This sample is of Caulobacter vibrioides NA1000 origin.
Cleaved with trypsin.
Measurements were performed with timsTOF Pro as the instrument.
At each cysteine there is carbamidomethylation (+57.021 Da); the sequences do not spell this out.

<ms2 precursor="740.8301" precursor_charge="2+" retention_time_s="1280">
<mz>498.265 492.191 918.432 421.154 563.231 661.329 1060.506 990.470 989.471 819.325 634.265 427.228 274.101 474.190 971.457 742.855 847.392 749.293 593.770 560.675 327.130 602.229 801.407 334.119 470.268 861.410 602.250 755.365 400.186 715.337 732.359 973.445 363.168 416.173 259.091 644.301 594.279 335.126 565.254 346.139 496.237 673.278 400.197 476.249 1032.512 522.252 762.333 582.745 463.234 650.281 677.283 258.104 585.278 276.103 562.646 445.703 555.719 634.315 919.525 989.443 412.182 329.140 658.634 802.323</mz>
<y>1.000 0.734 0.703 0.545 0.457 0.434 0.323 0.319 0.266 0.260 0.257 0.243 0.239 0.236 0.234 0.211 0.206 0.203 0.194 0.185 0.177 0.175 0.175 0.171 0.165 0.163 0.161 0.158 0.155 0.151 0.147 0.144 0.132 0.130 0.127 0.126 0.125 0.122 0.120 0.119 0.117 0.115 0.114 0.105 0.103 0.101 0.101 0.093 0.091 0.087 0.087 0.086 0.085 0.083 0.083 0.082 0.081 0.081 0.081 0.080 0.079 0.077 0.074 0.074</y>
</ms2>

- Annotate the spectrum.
  498.265 b5 | 492.191 y5 | 918.432 b9 | 421.154 y4 | 563.231 y6 | 661.329 b6 | 1060.506 b11 | 990.470 b10 isotope | 989.471 b10 | 634.265 y7 | 427.228 b4 | 274.101 int SGE | 971.457 b10-18 | 847.392 b8 | 749.293 y8 | 334.119 y3 | 470.268 a5 | 715.337 b7-17 | 732.359 b7 | 363.168 int QAY | 259.091 y2-18 | 644.301 b6-17 | 1032.512 a11 | 802.323 y9-18

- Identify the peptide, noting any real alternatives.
  AVQQAYADAAASGEE, 99%

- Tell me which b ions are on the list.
  b4, b5, b6, b7, b8, b9, b10 and b11.

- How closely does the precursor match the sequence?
  By calculation the m/z is 740.8312, which means an error of -1.4 ppm.

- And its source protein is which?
  UDP-N-acetylmuramoylalanine--D-glutamate ligase (murD, B8H096), residues 415 to 429.